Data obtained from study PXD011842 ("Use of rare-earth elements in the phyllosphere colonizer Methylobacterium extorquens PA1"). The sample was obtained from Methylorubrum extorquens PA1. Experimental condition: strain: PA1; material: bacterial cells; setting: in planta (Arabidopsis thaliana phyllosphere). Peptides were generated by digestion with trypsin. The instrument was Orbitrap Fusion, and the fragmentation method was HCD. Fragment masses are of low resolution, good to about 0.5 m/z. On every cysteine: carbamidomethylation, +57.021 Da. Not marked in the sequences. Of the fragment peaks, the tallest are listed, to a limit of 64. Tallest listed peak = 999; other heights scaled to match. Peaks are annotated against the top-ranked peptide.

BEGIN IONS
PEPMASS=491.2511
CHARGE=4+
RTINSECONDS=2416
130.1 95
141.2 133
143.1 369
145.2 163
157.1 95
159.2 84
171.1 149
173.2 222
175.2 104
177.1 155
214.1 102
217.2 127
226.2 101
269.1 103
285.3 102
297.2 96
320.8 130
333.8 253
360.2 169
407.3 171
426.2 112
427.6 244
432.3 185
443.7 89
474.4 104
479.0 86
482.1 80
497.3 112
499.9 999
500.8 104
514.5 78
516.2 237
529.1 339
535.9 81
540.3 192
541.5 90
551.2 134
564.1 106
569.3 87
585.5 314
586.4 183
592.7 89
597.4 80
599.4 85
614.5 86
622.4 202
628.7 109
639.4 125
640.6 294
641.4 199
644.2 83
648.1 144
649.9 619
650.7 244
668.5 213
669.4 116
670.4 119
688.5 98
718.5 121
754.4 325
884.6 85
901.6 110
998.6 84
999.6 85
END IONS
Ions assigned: y1 (175.2); y4 (540.3); y5 (639.4); y6 (754.4); y7 (901.6); y8 (998.6); y8++ (499.9); y11++ (599.4); y12++ (648.1); b5 (482.1); b6 (569.3); b6++ (285.3); b7 (668.5); y1-H2O (157.1); y5-NH3 (622.4); b4-H2O (407.3); a2 (173.2); y4 isotope (541.5); b7 isotope (669.4)
Best candidate: VTSHGSVPAGAPFDVEHVR
Est. probability: 0.99
Molecular formula: C86H132N26O27; Precursor error: -0.1 ppm; Matched intensity: 33%; Backbone bonds with an ion: 10 of 18; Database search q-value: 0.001; Measured neutral mass: 1960.975 Da; Residues the ladder does not order: V1-G5, A9-A11, E16-V18